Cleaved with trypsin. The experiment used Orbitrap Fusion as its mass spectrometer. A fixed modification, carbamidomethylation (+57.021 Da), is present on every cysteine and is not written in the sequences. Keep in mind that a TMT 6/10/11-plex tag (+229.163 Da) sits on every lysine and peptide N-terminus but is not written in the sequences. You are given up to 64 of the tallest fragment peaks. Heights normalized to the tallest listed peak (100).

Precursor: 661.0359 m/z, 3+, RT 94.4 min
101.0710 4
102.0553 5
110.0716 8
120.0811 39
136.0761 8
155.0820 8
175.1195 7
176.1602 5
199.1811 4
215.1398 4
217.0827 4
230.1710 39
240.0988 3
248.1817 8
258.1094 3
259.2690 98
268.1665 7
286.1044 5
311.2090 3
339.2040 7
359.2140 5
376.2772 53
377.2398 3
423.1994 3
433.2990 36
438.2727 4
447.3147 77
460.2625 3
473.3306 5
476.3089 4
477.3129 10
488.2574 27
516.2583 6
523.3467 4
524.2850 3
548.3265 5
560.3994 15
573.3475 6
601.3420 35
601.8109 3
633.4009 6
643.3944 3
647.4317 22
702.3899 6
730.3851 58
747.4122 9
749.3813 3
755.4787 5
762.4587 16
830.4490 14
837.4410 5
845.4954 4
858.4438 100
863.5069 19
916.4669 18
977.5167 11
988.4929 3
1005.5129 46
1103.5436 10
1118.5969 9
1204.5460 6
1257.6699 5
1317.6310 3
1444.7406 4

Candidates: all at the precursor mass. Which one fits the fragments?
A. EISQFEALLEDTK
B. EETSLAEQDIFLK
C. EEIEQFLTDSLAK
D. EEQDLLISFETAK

C

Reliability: almost certain
Assignments:
- 858.44: b5
- 447.31: y2
- 730.39: b4
- 376.28: y1
- 1005.51: b6
- 230.17: intact tag
- 120.08: imm. F
- 601.34: b3
- 488.26: b2
- 647.43: y4
- 863.51: y6
- 762.46: y5
- 560.40: y3
- 830.45: a5
- 977.52: a6
- 1118.60: b7
- 702.39: a4
- 573.35: a3
- 359.21: b1
- 102.06: imm. E
- 845.50: y6-H2O
- 101.07: imm. Q
- 215.14: int. LT
- 217.08: int. TD
- 460.26: a2
- 258.11: int. EQ
- 240.10: int. EQ-H2O
- 988.49: b6-NH3